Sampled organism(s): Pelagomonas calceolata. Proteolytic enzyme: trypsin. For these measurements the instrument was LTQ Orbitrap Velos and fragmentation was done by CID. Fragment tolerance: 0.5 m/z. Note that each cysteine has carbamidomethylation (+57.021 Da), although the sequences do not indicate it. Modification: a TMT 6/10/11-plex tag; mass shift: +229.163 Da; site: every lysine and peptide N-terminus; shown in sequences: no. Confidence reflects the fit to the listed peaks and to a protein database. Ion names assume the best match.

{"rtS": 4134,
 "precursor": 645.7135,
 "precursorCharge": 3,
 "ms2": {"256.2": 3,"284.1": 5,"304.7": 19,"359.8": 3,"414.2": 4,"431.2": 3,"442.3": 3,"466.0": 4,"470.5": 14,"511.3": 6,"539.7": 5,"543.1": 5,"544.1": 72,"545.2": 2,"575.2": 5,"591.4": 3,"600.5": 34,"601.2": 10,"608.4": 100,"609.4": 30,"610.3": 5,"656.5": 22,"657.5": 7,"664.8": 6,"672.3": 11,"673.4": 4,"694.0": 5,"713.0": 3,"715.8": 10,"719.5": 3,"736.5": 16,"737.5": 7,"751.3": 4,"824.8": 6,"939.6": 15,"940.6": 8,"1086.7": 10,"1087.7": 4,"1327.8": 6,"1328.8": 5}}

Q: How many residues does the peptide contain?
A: Length: 16 residues.

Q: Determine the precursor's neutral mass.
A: 1934.119 Da = 3 × (m/z − 1.00728).

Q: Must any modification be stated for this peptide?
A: Modifications to report: none.

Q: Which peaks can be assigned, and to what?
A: 414.2 is y4, 511.3 is y5 +P, 256.2 is y5++, 608.4 is y6 +P, 304.7 is y6++, 736.5 is y7 +Q, 442.3 is b2 +LV, 656.5 is b4 +TL, 939.6 is b7 +PAD, 470.5 is b7++, 1086.7 is b8 +F, 544.1 is b8++, 600.5 is b9++ +L, 1327.8 is b10 +Q, 713.0 is b11++ +P, 719.5 is y7-NH3, 609.4 is y6 13C, 657.5 is b4 13C, 737.5 is y7 13C, 940.6 is b7 13C, 1087.7 is b8 13C, 1328.8 is b10 13C

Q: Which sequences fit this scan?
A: LVTLPADFLQPPPAAR - secure

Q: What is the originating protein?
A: CUE domain-containing protein (PECAL_2P15530, A0A8J2WZU8), residues 134 to 149.

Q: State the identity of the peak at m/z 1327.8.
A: m/z: 1327.8 | Ion: b10 | Description: the first 10 residues (LVTLPADFLQ), charge 1+

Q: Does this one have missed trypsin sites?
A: No, none.